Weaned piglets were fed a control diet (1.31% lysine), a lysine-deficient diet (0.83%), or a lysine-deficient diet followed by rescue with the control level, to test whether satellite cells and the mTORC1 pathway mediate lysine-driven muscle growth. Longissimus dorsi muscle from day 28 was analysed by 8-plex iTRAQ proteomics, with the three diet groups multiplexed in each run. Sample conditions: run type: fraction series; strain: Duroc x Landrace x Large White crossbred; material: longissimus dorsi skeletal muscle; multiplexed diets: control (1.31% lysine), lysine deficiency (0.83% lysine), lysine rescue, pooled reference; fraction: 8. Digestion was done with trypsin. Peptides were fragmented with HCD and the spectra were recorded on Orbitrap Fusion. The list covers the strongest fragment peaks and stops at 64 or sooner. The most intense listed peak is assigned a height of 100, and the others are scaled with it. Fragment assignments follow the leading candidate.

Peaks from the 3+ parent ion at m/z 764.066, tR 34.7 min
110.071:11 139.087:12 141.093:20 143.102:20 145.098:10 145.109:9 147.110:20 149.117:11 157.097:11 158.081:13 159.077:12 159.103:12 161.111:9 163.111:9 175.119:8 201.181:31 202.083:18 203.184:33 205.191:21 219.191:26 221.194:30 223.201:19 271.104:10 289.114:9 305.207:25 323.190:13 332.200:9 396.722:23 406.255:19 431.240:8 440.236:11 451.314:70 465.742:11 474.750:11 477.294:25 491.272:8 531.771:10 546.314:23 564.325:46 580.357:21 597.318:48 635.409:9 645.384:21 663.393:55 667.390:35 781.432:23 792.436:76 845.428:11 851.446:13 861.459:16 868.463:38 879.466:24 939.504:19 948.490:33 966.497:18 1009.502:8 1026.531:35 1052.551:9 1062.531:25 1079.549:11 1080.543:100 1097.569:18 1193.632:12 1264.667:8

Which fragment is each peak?
451.31 [y(1)] | 580.36 [y(2)] | 667.39 [y(3)] | 781.43 [y(4)] | 868.46 [y(5)] | 939.50 [y(6)] | 1026.53 [y(7)] | 1097.57 [y(8)] | 406.26 [b(1)] | 477.29 [b(2)] | 564.33 [b(3)] | 663.39 [b(4)] | 792.44 [b(5)] | 879.47 [b(6)] | 966.50 [b(7)] | 1080.54 [b(8)] | 1193.63 [b(9)] | 1264.67 [b(10)] | 851.45 [y(5)-NH3] | 1009.50 [y(7)-NH3] | 1079.55 [y(8)-H2O] | 597.32 [y(9)-NH3(2+)] | 546.31 [b(3)-H2O] | 645.38 [b(4)-H2O] | 861.46 [b(6)-H2O] | 948.49 [b(7)-H2O] | 1062.53 [b(8)-H2O] | 1052.55 [a(8)] | 159.08 [int AS] | 202.08 [int SN] | 271.10 [int SSN-H2O] | 289.11 [int SSN]

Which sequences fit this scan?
{"[iTRAQ8plex]-TASVESSNLASASNSEK[iTRAQ8plex]": "firm, 99%"}